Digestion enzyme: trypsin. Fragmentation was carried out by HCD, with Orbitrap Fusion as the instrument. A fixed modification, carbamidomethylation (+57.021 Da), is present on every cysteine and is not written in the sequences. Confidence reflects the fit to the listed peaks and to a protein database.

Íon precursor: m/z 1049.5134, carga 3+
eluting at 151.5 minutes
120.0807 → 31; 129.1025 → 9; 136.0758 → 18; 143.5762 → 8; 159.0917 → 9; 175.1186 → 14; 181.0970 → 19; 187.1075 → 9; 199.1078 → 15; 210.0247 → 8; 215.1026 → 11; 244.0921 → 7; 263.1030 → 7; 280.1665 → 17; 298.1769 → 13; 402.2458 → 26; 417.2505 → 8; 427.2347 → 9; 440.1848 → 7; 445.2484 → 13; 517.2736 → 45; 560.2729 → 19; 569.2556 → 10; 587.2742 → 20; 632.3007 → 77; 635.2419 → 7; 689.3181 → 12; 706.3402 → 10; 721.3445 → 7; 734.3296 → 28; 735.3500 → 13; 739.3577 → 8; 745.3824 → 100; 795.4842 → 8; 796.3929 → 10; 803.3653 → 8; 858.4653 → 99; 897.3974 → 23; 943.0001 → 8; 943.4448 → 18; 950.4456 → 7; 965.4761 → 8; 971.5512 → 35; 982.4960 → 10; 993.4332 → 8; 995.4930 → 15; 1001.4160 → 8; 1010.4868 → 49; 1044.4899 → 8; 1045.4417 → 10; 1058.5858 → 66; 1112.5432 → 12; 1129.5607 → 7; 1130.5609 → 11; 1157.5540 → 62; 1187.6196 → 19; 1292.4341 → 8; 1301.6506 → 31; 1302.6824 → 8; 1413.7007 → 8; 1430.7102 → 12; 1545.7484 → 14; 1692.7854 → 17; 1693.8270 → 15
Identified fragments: 120.0807 imm F, 136.0758 imm Y, 175.1186 y1, 181.0970 internal PT-H2O, 187.1075 a2, 199.1078 internal PT, 215.1026 b2, 244.0921 internal EN, 263.1030 internal FD, 280.1665 internal PTV-H2O, 298.1769 internal PTV, 402.2458 y3, 440.1848 internal EFY, 517.2736 y4, 560.2729 internal PTVFD, 569.2556 b5-H2O, 587.2742 b5, 632.3007 y5, 689.3181 internal PTVFDE, 706.3402 a6, 734.3296 b6, 745.3824 y6, 858.4653 y7, 897.3974 b7, 971.5512 y8, 995.4930 y17^2+, 1010.4868 b8, 1058.5858 y9, 1129.5607 a9, 1157.5540 b9, 1187.6196 y10, 1301.6506 y11, 1413.7007 y12-NH3, 1430.7102 y12, 1545.7484 y13, 1692.7854 y14
Proposed sequence: DVDKEFYLFPTVFDENESLLLDDNIR
Assignment confidence: high
Also possible: none found
Modifications: none | Calculated monoisotopic mass: 3145.5132 Da | Precursor error: +1.6 ppm | Matched intensity: 79% | Bond coverage: 19 of 25 | Neutral mass: 3145.518 Da | Residues the ladder does not order: D1-V2, D3-E5, P10-V12, N24-I25